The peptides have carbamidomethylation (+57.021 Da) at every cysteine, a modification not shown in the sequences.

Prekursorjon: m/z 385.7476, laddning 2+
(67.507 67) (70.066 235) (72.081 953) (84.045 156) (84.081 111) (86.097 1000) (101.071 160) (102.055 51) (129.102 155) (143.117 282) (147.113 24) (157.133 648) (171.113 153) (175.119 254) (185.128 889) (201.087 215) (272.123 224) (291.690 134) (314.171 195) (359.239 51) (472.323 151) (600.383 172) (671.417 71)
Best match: VAQILAR [0.98]
Precursor mass error: -0.5 ppm; Share of listed intensity explained: 78%; Bond coverage: 5 of 6; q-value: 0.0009; Protein: ATP-dependent serine protease (clpA, Q88FS5); Location: 202-208; Taxon: Pseudomonas putida; Order not shown by the fragments: L5-A6
Interpreted peaks:
ion	m/z
imm V	72.081
imm Q-NH3	84.045
imm L/I	86.097
imm Q	101.071
a2	143.117
int. LA-CO	157.133
b2	171.113
y1	175.119
int. LA	185.128
y3	359.239
y4	472.323
y5	600.383
y6	671.417

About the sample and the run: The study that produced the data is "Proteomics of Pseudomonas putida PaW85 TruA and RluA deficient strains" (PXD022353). Source organism: Pseudomonas putida KT2440. Conditions of this sample: strain: PaW85 (KT2440 isogenic); material: whole cells; genotype: wild type; medium: M9 glucose + casamino acids; time: mid-log phase. Enzyme used for proteolysis: trypsin. Which instrument? LTQ Orbitrap XL.